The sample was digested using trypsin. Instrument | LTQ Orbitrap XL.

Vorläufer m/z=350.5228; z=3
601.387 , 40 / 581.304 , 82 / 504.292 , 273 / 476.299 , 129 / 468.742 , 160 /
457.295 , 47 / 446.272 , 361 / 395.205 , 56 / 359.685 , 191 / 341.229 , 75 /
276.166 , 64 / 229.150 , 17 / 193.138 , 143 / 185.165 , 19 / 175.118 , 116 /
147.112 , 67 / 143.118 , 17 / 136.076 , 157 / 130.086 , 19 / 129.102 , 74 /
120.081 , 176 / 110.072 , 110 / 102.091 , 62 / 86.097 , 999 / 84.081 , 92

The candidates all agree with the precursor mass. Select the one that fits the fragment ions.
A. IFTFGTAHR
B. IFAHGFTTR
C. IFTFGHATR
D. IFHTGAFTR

Best fit: B
b and y ions matched to peaks: 3 for A, 6 for B, 4 for C and 4 for D.

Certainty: firm, 99%
Identified fragments:
86.097: immonium L/I
359.685: y6^2
120.081: immonium F
468.742: y8^2
175.118: y1
110.072: immonium H
581.304: y5
276.166: y2
395.205: y7^2